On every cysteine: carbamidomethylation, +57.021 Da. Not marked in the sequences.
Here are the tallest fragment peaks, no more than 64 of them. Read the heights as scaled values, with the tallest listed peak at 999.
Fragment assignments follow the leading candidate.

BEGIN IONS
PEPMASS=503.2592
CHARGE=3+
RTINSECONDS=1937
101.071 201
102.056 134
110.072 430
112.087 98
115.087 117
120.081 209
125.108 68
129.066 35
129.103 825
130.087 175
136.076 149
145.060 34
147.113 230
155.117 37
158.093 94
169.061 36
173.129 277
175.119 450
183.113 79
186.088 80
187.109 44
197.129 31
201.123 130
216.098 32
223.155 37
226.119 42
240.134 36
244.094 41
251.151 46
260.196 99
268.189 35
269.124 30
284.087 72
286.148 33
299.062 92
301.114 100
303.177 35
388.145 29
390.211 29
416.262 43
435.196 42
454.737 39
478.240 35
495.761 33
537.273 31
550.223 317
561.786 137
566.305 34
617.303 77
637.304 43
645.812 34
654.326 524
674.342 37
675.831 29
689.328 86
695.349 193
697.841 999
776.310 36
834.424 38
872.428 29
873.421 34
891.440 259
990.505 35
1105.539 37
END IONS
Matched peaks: 697.841 = y13^2+ | 654.326 = y12^2+ | 175.119 = y1 | 173.129 = a2 | 891.440 = y8-NH3 | 120.081 = imm F | 101.071 = imm Q | 695.349 = y6 | 561.786 = y10^2+ | 201.123 = b2 | 301.114 = int. GQD | 112.087 = imm R-NH3 | 158.093 = y1-NH3 | 689.328 = y13-NH3^2+ | 186.088 = int. GQ | 183.113 = b2-H2O | 617.303 = y11-NH3^2+ | 244.094 = int. QD | 454.737 = y8^2+ | 834.424 = y7-NH3 | 1105.539 = y10-NH3 | 240.134 = b3-H2O | 990.505 = y9-NH3 | 303.177 = y2 | 145.060 = int. SG | 645.812 = y12-NH3^2+ | 286.148 = y2-NH3 | 495.761 = y9-NH3^2+ | 216.098 = int. SQ | 537.273 = y4 | 390.211 = y3 | 388.145 = int. SGQD
Likeliest peptide: LSGQDVGRGTFSQR [99%]
Mods: none
Molecular formula: C62H102N22O22
Backbone bonds with an ion: 9 of 13
Protein: 2-oxoadipate dehydrogenase complex component E1 (DHTKD1, Q96HY7)
Residues: 591-604
Organism: Homo sapiens
Precursor neutral mass: 1506.756 Da
Stretches of unproven order: G3-Q4, D5-V6, G7-R8, G9-T10

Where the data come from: Material from Homo sapiens was analysed. The sample: material: peripheral blood mononuclear cells; treatment: untreated control; extract: cytoplasmic proteins; method: LC-MS/MS, Q Exactive. Protease: trypsin. Precursors were fragmented using HCD.